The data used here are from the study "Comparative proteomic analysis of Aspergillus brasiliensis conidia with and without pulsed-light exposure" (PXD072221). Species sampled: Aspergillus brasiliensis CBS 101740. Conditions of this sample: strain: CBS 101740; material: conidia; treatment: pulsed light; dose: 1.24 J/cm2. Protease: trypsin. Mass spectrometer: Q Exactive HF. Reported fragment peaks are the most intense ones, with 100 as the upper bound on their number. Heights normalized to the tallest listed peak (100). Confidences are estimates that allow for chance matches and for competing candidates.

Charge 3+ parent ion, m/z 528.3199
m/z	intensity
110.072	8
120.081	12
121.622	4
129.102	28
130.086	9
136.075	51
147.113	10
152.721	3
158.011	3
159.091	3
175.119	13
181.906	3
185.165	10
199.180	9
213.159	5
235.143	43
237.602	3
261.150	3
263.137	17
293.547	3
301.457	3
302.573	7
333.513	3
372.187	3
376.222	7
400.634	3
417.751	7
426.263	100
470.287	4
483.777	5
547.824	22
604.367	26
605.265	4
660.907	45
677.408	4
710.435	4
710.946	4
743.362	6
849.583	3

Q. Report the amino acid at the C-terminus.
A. Arginine (R).

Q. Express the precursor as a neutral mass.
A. The value is 1581.938 Da, the product of (m/z − 1.00728) and 3.

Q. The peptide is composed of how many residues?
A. Residues: 13.

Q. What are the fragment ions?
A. y1 at 175.12 | y7²⁺ at 426.26 | y8²⁺ at 483.78 | y9²⁺ at 547.82 | y10²⁺ at 604.37 | y11²⁺ at 660.91 | y12²⁺ at 710.44 | b2 at 263.14 | b3 at 376.22 | y7-NH3²⁺ at 417.75 | a2 at 235.14 | internal-VL-CO at 185.17 | internal-VL at 213.16 | internal-PNRPVL at 677.41 | imm Y at 136.08

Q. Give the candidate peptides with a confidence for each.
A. YVLIKDPNRPVLR [0.99]